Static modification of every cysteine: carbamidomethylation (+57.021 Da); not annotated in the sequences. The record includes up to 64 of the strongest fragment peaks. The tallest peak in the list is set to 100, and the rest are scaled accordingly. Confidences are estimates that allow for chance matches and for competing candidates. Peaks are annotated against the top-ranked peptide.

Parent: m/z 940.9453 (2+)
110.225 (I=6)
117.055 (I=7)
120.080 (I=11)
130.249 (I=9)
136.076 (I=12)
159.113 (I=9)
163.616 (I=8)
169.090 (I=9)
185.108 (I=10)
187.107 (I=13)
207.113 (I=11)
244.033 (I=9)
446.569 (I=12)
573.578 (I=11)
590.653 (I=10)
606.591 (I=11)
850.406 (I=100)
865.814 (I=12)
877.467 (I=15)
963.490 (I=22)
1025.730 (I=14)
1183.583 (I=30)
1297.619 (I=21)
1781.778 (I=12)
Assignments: 850.406 [y7]; 963.490 [y8 +I]; 1183.583 [y10 +GY]; 1297.619 [y11 +N]; 187.107 [b2 +SV]; 159.113 [a2]; 120.080 [immonium F]; 136.076 [immonium Y]
Best hit: SVSFYNGYIPTQYEGR, probability 90%
Modified residues: none
Molecular formula: C86H121N21O27
Monoisotopic mass: 1879.8741 Da
Share of listed intensity explained: 57%
Cleavages seen: 5 of 15
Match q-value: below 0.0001
Residues whose order the peaks leave open: S1-V2, S3-Y5, G7-Y8, P10-R16

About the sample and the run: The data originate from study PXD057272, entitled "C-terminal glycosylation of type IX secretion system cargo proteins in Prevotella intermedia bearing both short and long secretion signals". The sample was prepared from Prevotella intermedia ATCC 25611 = DSM 20706. Sample details: strain: ATCC 25611; medium: brain-heart infusion and tryptic soy broth with hemin, vitamin K and cysteine; time: 24 h growth. Protease: trypsin. The peptides were measured on Orbitrap Fusion Lumos.